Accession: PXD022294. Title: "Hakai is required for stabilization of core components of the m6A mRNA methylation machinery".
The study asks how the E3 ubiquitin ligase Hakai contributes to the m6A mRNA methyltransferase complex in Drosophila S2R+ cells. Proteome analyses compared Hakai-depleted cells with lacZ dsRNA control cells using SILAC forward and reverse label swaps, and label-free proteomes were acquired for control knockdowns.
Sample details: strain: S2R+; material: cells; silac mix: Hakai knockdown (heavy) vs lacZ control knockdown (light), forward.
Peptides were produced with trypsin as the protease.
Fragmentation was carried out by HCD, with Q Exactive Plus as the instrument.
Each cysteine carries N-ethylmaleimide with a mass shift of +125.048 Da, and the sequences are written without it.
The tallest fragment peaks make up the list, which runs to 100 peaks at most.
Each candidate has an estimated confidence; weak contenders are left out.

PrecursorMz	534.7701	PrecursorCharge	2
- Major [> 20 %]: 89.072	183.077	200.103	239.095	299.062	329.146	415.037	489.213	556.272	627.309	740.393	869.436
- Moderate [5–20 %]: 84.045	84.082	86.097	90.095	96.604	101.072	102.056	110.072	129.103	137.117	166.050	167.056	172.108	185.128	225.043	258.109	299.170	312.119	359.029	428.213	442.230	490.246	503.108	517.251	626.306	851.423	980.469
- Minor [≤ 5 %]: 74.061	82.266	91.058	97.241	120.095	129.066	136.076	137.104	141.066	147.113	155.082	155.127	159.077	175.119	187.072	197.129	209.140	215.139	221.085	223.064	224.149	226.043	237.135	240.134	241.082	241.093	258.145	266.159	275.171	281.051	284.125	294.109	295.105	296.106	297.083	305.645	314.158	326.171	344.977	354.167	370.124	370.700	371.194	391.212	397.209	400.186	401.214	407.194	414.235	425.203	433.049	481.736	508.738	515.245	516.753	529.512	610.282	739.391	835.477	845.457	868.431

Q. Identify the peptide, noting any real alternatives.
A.
1) AQEIAQENR(+10.01) 99%

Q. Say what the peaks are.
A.
ion	m/z
b2+	200.103
y7+	869.436
y5+	627.309
b3+	329.146
b2-NH3+	183.077
y6+	740.393
y4+	556.272
imm. E-H2O	84.045
y2+	299.170
y3+	428.213
b3-NH3+	312.119
y8-H2O++	490.246
imm. L/I	86.097
a2+	172.108
y1+	185.128
imm. Q	101.072
imm. E	102.056
y8-NH3+	980.469
y7-H2O+	851.423
b4+	442.230
internal-QE	258.109
b4-NH3+	425.203
a4+	414.235
y5-NH3+	610.282
y5-NH3++	305.645
y6++	370.700
y5++	314.158
internal-QEI	371.194

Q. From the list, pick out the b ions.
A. b2, b3 and b4.

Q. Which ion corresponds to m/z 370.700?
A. The signal at m/z 370.700 is annotated y6++: the last 6 residues (IAQENR), charge 2+.

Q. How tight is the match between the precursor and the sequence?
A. Expected m/z 534.7690; deviation +2.0 ppm.